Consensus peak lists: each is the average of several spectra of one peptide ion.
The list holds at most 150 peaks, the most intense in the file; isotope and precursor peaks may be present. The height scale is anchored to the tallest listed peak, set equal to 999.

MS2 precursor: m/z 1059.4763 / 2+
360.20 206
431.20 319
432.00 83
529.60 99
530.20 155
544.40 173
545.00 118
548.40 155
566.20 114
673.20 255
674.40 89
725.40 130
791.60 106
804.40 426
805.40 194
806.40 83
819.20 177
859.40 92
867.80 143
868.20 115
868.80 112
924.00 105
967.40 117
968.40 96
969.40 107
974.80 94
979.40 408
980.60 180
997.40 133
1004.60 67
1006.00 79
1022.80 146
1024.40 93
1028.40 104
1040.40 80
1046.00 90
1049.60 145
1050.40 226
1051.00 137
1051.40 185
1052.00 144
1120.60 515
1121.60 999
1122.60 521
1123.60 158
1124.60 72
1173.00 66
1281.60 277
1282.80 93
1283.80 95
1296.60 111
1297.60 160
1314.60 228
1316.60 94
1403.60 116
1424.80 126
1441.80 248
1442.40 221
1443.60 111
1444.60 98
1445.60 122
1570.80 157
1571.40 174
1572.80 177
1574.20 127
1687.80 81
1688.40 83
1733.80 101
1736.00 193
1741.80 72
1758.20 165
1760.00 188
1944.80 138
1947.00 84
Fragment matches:
y3 +GQR: 360.20
y4 +A: 431.20
y5 +L: 544.40
y7 +ME: 804.40
y8 +Y: 967.40
y10 +PG: 1121.60
y11 +C(+57.02): 1281.60
y13 +EC(+57.02): 1570.80
y14 +Y: 1733.80
y15(2+) +L: 924.00
b5: 548.40
b8 +EC(+57.02)C(+57.02): 997.40
b11 +PGY: 1314.60
b12 +M: 1445.60
b14 +EL: 1687.80
b8-H2O: 979.40
b11-H2O: 1296.60
b15-NH3: 1741.80
a8: 969.40
y9 or y17(2+): 1024.40
prec-H2O(2+): 1050.40
y7 13C: 805.40
b8-H2O 13C: 980.60
y10 13C: 1122.60
What it could be:
#1 ATVLYEC(+57.02)C(+57.02)PGYMELAGQR	99%
Mods: carbamidomethylation on C7 and carbamidomethylation on C8 | Chemical formula: C90H140N24O29S3 | Monoisotopic mass: 2116.9380 Da | Intensity explained: 45%

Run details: The biological material was derived from Danio rerio. Precursors were fragmented using CID. Expect fragment mass errors of up to 0.5 m/z.